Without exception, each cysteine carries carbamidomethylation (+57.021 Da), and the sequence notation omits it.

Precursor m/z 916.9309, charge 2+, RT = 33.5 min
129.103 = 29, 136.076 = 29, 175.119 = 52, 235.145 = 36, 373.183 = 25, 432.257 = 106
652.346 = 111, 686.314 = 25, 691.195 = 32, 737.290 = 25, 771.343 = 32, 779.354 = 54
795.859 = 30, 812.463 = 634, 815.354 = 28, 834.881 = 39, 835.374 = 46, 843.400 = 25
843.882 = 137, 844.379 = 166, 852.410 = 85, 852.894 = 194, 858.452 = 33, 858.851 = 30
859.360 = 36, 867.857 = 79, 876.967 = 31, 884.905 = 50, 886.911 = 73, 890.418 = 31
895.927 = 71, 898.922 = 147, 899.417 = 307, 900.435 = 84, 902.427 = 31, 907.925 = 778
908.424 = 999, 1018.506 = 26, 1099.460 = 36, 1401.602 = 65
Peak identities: 432.257 (y3); 1018.506 (y7); 852.410 (y13++); 373.183 (b3); 686.314 (b6); 815.354 (b7); 1401.602 (b11); 779.354 (b12++); 843.882 (b13++); 129.103 (y1-H2O); 843.400 (y13-H2O++); 834.881 (b13-H2O++); 907.925 (parent-H2O++); 908.424 (parent-NH3++); 844.379 (b13++ isotope)
Possible peptides: {"ESRPSEEREWDREK": "99%"}
Modified residues: none | Elemental formula: C75H117N25O29 | Intensity explained: 53% | Cleavages seen: 7 of 13 | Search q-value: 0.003 | Protein: Eukaryotic translation initiation factor 3 subunit A (EIF3A, Q14152) | Species: Homo sapiens

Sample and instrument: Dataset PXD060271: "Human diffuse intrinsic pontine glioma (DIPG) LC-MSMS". The sample was sourced from Homo sapiens. Sample conditions: material: cells; extract: anti-Flag immunoprecipitation. Cleavage enzyme: trypsin. The fragmentation method was HCD, and the measurements were made on Q Exactive HF.